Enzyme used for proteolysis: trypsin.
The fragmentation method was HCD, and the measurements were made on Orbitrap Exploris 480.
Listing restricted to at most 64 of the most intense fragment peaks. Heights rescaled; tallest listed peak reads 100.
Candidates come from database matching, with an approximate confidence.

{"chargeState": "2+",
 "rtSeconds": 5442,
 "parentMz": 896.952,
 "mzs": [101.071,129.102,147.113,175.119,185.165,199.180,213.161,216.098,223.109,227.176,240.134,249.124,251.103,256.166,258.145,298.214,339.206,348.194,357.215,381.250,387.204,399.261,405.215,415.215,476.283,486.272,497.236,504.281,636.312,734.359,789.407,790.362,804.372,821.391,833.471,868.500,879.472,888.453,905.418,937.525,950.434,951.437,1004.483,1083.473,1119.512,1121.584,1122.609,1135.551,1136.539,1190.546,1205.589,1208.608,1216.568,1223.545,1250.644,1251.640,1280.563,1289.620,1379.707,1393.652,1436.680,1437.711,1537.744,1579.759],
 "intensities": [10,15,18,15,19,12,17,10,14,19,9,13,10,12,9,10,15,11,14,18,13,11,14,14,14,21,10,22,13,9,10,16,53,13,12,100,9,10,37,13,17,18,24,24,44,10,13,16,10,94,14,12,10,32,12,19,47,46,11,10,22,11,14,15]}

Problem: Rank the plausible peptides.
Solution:
1. VGVTFVADVTPYEHMK: 99%

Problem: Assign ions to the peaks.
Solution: 1190.546 is y10; 804.372 is y6; 1289.620 is y11; 1119.512 is y9; 905.418 is y7; 1004.483 is y8; 504.281 is b5; 1436.680 is y12; 486.272 is b5-H2O; 147.113 is y1; 129.102 is a2; 339.206 is b4-H2O; 405.215 is internal-GVTF; 1537.744 is y13; 357.215 is b4; 415.215 is y3; 476.283 is a5; 636.312 is y11-H2O++; 249.124 is internal-TF; 256.166 is b3; 348.194 is internal-VTF; 888.453 is parent-NH3++; 789.407 is b8; 258.145 is internal-GVT; 240.134 is internal-GVT-H2O
Likely also present: ILATLGPASSEESM[Oxidation]IEK, 2+, precursor 896.46. Ions: 227.176 is b2; 298.214 is b3; 399.261 is b4; 1223.545 is y11; 1280.563 is y12; 1393.652 is y13